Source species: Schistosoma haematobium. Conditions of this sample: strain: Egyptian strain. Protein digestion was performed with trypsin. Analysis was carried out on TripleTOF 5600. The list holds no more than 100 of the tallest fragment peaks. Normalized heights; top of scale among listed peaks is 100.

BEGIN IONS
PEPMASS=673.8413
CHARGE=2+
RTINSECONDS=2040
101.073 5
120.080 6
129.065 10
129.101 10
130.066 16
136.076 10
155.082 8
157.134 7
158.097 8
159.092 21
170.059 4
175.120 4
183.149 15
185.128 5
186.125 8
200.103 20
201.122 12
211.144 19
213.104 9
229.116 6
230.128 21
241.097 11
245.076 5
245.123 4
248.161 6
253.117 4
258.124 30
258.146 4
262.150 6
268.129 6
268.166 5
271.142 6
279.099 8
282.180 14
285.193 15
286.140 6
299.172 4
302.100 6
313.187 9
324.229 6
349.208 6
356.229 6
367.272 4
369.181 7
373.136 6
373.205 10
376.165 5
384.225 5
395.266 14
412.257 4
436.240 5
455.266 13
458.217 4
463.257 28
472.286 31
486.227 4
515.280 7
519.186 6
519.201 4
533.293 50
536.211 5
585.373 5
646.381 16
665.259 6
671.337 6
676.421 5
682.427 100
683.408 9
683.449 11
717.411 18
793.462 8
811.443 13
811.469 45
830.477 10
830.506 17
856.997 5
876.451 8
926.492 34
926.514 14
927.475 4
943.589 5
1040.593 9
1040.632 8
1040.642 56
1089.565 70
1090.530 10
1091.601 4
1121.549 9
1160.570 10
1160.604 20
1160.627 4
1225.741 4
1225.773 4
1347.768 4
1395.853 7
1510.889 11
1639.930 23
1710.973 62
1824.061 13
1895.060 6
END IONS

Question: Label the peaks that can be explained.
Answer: 136.076 = imm(Y); 159.092 = imm(W); 175.120 = y1; 230.128 = a2; 245.123 = y2-NH3; 258.124 = b2; 262.150 = y2; 324.229 = internal-LPI; 455.266 = y4-NH3; 472.286 = y4; 536.211 = b4; 585.373 = y5; 665.259 = b5; 682.427 = y6; 793.462 = y7-H2O; 811.469 = y7; 926.492 = y8; 1089.565 = y9; 1160.604 = y10

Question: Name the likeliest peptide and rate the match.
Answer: WAYDEPLPISR - very high